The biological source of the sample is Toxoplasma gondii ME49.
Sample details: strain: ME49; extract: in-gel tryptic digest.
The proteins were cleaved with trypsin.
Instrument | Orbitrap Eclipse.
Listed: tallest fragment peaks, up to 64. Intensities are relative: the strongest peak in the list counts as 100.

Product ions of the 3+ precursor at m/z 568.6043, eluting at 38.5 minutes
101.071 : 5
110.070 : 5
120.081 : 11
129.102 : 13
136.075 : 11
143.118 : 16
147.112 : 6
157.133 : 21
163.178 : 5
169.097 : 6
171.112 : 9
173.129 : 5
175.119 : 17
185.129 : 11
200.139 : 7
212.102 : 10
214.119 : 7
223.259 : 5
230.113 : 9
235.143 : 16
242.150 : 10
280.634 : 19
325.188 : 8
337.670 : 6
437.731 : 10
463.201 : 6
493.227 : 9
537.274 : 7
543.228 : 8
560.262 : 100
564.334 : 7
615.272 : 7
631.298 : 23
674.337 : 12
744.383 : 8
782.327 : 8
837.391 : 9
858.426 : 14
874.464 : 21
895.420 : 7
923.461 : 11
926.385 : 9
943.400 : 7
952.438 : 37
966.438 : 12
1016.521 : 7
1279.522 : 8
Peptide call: GATLAC(cam)NSANLAPC(cam)QR (strong)
Modified residues: carbamidomethylation on C6 and carbamidomethylation on C14 | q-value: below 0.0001 | From protein: Uncharacterized protein (TGME49_297900, S8GK08) | Protein positions: 588-603 | Organism: Toxoplasma gondii
Ions assigned: [(101.071, "a2"), (157.133, "int(LA-CO)"), (169.097, "int(AP)"), (175.119, "y1"), (185.129, "int(LA)"), (212.102, "b3-H2O"), (230.113, "b3"), (280.634, "y4^2"), (325.188, "b4-H2O"), (560.262, "y4"), (631.298, "y5"), (744.383, "y6"), (858.426, "y7"), (943.400, "b10-NH3")]